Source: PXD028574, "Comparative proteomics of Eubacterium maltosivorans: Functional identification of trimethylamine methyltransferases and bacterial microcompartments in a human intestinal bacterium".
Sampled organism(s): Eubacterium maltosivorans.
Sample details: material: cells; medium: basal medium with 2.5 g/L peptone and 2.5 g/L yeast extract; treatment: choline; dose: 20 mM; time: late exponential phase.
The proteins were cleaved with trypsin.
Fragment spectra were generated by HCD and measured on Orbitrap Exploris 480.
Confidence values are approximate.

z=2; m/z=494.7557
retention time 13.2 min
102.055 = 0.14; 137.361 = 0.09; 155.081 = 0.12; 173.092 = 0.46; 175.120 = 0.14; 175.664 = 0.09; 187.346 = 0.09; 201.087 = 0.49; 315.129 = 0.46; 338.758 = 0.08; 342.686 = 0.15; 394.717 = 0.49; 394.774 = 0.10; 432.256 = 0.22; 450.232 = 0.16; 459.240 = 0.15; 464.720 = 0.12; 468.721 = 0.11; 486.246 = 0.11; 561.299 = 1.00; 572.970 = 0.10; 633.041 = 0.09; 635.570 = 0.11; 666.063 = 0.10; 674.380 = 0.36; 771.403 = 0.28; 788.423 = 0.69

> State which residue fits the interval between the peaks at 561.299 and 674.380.
That is a gap of 113.081, so it matches leucine or isoleucine (L/I) (residue mass 113.084).

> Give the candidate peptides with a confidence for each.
{"AENIEKER": "99%"}

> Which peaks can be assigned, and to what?
561.299 y4
788.423 y6
394.717 y6(2+)
201.087 b2
315.129 b3
173.092 a2
674.380 y5
771.403 y6-NH3
432.256 y3
450.232 y7-H2O(2+)
459.240 y7(2+)
175.120 y1
102.055 imm E
486.246 parent-NH3(2+)

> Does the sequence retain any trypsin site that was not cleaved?
Yes; the enzyme missed 1, after K6.

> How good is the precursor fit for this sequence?
Calculated m/z 494.7565 implies an error of -1.7 ppm.

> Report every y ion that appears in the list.
y1, y3, y4, y5, y6 and y7.